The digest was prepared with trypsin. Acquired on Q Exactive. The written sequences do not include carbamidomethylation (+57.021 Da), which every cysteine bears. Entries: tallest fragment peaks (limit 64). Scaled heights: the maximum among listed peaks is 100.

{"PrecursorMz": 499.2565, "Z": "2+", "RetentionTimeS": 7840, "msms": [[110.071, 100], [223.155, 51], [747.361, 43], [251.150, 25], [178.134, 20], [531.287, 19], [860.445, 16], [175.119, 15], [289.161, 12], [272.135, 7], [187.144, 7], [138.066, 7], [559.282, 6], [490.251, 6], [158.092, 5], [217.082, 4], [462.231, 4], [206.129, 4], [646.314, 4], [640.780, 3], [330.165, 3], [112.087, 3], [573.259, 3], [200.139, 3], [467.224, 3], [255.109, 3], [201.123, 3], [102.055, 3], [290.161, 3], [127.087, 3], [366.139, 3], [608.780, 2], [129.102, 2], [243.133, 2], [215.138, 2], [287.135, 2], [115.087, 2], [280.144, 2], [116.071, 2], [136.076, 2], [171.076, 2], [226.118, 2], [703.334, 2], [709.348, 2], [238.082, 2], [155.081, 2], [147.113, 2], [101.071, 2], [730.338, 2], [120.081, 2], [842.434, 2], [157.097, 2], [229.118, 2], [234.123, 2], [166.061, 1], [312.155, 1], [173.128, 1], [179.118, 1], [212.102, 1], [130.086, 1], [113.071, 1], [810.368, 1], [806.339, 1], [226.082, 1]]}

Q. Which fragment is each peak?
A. y_1 +R (175.119); y_2 +N (289.161); y_4 +LE (531.287); y_5 +D (646.314); y_6 +T (747.361); y_7 +I (860.445); b_2 +HI (251.150); b_4 +TD (467.224); b_6 +LE (709.348); y_1-NH3 (158.092); y_2-NH3 (272.135); y_6-NH3 (730.338); y_7-H2O (842.434); a_2 (223.155); parent-H2O++ (490.251); int IT-CO (187.144); int DL-CO (201.123); int IT (215.138); int TD (217.082); int DL (229.118); int LE (243.133); int ITD-H2O (312.155); int ITD (330.165); imm. E (102.055); imm. H (110.071); imm. R-NH3 (112.087)

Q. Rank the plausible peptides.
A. HITDLENR, 99%

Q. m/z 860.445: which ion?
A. m/z 860.445 is identified as y_7, representing the last 7 residues (ITDLENR), charge 1+.

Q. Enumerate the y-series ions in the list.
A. y1, y2, y4, y5, y6 and y7.